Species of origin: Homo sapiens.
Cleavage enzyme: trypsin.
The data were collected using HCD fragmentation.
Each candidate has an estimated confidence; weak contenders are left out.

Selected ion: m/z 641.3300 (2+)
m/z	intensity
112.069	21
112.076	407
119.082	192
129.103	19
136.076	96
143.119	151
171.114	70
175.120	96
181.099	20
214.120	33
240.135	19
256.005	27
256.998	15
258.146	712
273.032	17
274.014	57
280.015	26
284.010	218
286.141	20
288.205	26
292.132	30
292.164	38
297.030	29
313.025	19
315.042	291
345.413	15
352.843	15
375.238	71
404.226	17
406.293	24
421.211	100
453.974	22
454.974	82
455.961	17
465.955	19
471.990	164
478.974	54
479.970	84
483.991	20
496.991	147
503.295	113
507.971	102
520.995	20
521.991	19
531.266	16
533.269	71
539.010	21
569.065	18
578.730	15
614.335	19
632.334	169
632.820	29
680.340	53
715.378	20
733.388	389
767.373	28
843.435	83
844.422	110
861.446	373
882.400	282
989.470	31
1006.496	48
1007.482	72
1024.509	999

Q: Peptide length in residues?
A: Its length is 10 residues.

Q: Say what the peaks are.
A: y1 +R 175.12, y2 +L 288.21, y3 +S 375.24, y4 +Q 503.30, y5 +E 632.33, y6 +T 733.39, y7 +Q 861.45, y8 +Y 1024.51, b2 +[+42.0106]-SK 258.15, b3 +Y 421.21, y6-H2O 715.38, y7-H2O 843.44, y7-NH3 844.42, y8-H2O 1006.50, y8-NH3 1007.48, b2-H2O 240.14, precursor-NH3++ 632.82, YQ internal 292.13, KY internal 292.16, imm(Y) 136.08

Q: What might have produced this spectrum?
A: [+42.0106]-SKYQTEQSLR, probability 0.95

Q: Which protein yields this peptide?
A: Keratin, type I cuticular Ha4 (KRT34, O76011), residues 143 to 152.

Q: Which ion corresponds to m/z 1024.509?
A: mz=1024.509; ion=y8; description=the last 8 residues (YQTEQSLR), charge 1+

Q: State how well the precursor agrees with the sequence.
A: Against the calculated m/z of 641.3253, the error is +7.3 ppm.

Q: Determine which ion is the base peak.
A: What appears at m/z 1024.509 is y8, namely the last 8 residues (YQTEQSLR), charge 1+.